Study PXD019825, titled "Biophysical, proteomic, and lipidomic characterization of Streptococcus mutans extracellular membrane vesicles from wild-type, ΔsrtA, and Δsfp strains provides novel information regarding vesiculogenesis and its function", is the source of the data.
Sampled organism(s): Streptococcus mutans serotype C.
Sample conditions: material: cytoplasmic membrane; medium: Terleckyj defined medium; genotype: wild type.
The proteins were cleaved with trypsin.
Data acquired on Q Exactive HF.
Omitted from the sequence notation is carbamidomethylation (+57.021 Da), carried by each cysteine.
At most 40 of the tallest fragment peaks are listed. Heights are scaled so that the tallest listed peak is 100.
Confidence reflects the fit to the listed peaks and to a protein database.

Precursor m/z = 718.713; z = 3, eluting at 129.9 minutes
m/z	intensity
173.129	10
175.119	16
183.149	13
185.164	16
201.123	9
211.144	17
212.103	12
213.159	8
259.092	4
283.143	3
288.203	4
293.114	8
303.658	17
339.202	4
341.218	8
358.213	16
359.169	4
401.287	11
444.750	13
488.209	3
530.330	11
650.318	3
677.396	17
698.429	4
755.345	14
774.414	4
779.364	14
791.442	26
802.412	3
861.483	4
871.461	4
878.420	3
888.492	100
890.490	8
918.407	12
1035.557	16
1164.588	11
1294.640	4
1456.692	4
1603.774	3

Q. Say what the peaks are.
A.
mz,ion
175.119,y1
288.203,y2
401.287,y3
530.330,y4
677.396,y5
339.202,y5 2+
791.442,y6
888.492,y7
444.750,y7 2+
1035.557,y8
1456.692,y11
1603.774,y12
213.159,b2
341.218,b3
698.429,b6
861.483,b7
774.414,y6-NH3
871.461,y7-NH3
185.164,a2
183.149,int(PL-CO)
211.144,int(PL)
212.103,int(PN)
259.092,int(EE)
293.114,int(YE)
358.213,int(PLF)
359.169,int(FPN)
650.318,int(PLFYE)
779.364,int(PLFYEE)

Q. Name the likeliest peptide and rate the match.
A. VIQPLFYEEFPNFELIR (confident, 99%)

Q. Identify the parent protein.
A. DUF4071 domain-containing protein (SMU_606, Q8DV93), residues 34 to 50.

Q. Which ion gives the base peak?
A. The identity of the m/z 888.492 peak is y7: the last 7 residues (PNFELIR), charge 1+.

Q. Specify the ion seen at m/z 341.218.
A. For m/z 341.218, the assignment is b3: the first 3 residues (VIQ), charge 1+.

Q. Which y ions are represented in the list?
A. y1, y2, y3, y4, y5, y6, y7, y8, y11 and y12.